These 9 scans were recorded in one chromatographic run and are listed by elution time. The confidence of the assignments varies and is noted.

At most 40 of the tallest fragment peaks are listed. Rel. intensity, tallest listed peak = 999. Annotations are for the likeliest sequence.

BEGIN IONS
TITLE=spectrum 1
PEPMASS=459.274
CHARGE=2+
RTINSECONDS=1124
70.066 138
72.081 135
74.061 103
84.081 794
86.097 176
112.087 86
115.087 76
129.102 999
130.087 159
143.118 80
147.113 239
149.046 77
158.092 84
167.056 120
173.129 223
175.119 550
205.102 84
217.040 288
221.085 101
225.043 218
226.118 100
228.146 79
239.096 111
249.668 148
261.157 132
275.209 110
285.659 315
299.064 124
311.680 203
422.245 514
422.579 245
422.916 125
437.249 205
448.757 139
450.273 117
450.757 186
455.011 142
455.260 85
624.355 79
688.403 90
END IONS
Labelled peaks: no ion series assigned
Peptide: unidentified

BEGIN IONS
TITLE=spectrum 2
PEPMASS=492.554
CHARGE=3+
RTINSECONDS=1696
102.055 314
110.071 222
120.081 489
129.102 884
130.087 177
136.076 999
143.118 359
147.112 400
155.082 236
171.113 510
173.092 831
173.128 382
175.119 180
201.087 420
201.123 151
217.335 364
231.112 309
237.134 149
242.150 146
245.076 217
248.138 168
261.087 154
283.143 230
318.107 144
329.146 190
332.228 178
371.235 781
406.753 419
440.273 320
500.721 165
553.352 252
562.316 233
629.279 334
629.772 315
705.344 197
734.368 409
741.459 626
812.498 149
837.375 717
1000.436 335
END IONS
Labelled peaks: no ion series assigned
Peptide: unknown

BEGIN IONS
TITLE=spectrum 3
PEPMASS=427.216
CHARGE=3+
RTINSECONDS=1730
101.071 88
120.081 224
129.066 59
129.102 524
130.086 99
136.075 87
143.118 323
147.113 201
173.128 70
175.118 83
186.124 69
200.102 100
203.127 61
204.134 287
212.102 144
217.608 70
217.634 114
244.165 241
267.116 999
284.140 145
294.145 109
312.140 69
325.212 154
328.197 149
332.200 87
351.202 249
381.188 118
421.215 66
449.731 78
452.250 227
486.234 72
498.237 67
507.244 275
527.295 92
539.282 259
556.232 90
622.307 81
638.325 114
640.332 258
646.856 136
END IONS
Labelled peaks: no ion series assigned
Peptide: no confident match

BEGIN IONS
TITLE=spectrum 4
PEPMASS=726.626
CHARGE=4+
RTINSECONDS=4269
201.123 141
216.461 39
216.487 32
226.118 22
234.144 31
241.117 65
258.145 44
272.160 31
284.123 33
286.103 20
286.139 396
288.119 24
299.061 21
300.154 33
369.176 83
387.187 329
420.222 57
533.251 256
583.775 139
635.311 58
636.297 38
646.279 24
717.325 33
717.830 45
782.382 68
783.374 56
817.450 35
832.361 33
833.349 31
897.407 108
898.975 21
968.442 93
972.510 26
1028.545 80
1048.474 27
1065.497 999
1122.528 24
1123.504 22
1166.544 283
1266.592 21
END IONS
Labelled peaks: no ion series assigned
Peptide: unknown

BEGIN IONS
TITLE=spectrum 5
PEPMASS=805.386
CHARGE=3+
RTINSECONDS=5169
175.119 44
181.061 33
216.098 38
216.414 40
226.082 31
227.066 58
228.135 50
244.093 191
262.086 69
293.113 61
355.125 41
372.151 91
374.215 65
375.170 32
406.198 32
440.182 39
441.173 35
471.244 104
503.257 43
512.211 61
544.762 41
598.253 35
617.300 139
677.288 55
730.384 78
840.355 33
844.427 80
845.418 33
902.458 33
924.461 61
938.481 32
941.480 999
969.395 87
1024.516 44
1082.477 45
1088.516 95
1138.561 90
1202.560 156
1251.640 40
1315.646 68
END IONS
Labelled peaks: no ion series assigned
Peptide: not identified

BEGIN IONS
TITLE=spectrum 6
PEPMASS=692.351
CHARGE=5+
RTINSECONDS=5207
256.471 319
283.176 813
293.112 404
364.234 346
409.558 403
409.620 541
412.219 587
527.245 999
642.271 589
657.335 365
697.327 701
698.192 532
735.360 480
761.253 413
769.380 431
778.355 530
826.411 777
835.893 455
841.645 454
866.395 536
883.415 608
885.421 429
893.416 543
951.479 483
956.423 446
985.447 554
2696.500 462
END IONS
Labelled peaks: no ion series assigned
Peptide: none found

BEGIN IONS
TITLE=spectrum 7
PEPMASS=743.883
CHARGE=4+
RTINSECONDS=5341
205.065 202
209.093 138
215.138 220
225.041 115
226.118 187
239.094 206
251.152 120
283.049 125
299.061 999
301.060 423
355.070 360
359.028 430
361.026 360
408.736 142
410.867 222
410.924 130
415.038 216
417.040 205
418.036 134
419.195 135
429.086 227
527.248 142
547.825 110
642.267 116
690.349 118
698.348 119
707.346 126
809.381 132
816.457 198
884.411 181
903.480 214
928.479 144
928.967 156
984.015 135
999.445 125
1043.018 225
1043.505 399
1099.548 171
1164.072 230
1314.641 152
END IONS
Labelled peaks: no ion series assigned
Peptide: unidentified

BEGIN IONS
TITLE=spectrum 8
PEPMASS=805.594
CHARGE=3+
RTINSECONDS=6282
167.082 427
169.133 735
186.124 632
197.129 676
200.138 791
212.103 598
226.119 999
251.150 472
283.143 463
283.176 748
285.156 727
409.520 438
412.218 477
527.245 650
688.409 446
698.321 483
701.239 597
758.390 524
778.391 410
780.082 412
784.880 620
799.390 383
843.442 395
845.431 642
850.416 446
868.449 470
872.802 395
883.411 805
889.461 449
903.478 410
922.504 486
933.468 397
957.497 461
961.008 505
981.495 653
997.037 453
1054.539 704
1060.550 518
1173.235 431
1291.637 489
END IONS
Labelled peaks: no ion series assigned
Peptide: none found

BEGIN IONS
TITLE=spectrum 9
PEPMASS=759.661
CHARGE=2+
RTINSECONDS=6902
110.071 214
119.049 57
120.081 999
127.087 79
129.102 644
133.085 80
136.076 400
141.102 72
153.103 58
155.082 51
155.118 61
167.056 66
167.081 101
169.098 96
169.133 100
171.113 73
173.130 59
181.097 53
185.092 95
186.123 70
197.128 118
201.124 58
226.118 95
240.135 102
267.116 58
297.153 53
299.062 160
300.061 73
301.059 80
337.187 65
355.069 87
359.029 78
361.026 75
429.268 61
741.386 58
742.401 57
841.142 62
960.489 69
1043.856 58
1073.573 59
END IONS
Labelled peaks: no ion series assigned
Peptide: no reliable match

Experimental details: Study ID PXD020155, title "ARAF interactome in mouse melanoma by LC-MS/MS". organism=Mus musculus. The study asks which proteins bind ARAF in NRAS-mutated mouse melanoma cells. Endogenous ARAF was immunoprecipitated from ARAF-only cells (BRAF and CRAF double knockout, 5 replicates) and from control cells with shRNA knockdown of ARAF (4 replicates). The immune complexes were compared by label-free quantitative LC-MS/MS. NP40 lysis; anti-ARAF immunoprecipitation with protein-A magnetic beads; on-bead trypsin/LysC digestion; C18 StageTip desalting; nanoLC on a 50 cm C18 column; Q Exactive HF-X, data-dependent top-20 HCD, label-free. Experimental condition: strain: NRAS-mutated mouse melanoma cells; material: cultured melanoma cells; medium: HAM F-12 with 10% fetal bovine serum; extract: anti-ARAF immunoprecipitation, on-bead tryptic digest. Enzymatic digestion was performed using trypsin. These are HCD spectra acquired on Q Exactive HF-X.